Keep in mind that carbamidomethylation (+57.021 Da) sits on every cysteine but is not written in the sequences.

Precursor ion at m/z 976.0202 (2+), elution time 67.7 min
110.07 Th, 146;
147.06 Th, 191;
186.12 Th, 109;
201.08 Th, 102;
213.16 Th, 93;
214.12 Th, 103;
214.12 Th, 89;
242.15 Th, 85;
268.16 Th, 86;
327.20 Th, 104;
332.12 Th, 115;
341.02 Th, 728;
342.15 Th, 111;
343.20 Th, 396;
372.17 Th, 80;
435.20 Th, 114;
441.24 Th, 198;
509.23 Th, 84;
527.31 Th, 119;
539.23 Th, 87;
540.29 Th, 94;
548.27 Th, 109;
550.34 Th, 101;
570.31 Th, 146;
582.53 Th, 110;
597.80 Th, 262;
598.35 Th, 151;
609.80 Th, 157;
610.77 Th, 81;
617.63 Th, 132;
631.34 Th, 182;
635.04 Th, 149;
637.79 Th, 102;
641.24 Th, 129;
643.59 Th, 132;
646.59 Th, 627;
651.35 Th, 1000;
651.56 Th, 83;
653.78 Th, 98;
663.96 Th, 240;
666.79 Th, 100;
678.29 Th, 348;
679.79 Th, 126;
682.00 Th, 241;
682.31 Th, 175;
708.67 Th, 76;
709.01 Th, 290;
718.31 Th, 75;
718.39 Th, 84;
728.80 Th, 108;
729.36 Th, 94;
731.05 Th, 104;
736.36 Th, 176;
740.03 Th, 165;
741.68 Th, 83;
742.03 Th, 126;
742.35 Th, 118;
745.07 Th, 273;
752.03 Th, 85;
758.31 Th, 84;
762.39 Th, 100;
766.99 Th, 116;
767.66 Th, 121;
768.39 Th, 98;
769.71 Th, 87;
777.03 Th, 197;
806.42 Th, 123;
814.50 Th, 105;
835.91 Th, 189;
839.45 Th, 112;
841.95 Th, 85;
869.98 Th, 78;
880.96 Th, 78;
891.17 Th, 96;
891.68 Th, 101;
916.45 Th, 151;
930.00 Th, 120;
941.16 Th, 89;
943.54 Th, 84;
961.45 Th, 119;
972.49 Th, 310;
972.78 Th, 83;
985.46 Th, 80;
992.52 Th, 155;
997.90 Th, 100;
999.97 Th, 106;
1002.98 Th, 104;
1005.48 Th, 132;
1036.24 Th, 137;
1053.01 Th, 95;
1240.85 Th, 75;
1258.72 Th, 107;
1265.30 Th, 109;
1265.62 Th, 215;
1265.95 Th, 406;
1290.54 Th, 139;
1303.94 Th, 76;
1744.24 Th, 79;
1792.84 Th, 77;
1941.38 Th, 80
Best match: NVINPADENAVEQALLIK
Estimated confidence: 0.60
Fragment ions: a2 186.12, b2 214.12, b3 327.20, b4 441.24, y7 814.50

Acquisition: The sample is from Cuniculiplasma divulgatum. Digestion enzyme: trypsin.